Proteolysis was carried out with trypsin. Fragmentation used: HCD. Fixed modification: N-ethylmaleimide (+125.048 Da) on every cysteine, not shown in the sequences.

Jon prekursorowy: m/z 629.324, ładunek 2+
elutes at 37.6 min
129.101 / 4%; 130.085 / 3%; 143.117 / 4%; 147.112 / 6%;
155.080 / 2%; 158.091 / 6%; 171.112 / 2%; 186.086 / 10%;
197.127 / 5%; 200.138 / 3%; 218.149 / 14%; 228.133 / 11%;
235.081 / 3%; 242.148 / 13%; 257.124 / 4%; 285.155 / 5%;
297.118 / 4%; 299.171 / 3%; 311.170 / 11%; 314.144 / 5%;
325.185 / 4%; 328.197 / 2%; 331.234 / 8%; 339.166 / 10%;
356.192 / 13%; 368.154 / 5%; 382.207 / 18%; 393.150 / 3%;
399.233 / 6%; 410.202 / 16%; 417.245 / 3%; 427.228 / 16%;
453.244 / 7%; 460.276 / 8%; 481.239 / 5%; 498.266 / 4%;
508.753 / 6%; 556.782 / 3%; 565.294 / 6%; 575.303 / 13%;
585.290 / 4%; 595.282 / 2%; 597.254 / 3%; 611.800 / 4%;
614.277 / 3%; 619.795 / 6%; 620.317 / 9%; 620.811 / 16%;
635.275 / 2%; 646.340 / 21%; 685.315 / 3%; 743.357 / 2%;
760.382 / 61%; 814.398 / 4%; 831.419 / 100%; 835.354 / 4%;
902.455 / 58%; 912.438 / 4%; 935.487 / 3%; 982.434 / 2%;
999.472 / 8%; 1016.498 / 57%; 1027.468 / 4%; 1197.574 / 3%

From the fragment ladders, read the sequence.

From precursor m/z 629.324 and charge 2+, the neutral mass comes to 1256.633 Da.

From a start of water plus a proton (19.018), the y ions read from the C-terminal end:
y1 147.112: +128.094 = K
y2 218.149: +71.037 = A
y3 331.234: +113.085 = L/I
y4 460.276: +129.042 = E
y5 575.303: +115.027 = D
y6 646.340: +71.037 = A
y7 760.382: +114.042 = N
y8 831.419: +71.037 = A
y9 902.455: +71.036 = A
y10 1016.498: +114.043 = N
Subtract the last y ion from the whole peptide (MH+): 241.14 = maybe L/I + Q; order not shown

For the b series, read from the N-terminus and start from a proton (1.007):
b 242.148: +241.141 = maybe L/I + Q; order not shown
b 356.192: +114.044 = N
b 427.228: +71.036 = A
b 498.266: +71.038 = A

What the steps support is <241.141>NAANADELAK; they leave the rest open. I and L are not distinguished.

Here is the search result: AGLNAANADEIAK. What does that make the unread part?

The gap of 241.141 is AGL, calculated 241.143.
Peptide mass: 1256.636 Da (calculated).

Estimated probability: 99%
Annotated peaks: y1-H2O at 129.10; y1-NH3 at 130.09; internal GL-CO at 143.12; y1 at 147.11; internal NA-CO at 158.09; internal GL at 171.11; internal NA at 186.09; y2-H2O at 200.14; y2 at 218.15; internal LN at 228.13; b3 at 242.15; internal NAA at 257.12; internal GLN at 285.16; internal LNA at 299.17; a4 at 328.20; y3 at 331.23; b4-NH3 at 339.17; b4 at 356.19; a5 at 399.23; b5-NH3 at 410.20; b5 at 427.23; y4 at 460.28; b6-NH3 at 481.24; b6 at 498.27; y10²⁺ at 508.75; y11-NH3²⁺ at 556.78; y11²⁺ at 565.29; y5 at 575.30; y12-NH3²⁺ at 585.29; b7-NH3 at 595.28; parent-H2O²⁺ at 620.32; parent-NH3²⁺ at 620.81; y6 at 646.34; y7-NH3 at 743.36; y7 at 760.38; y8-NH3 at 814.40; y8 at 831.42; y9 at 902.46; y10-NH3 at 999.47; y10 at 1016.50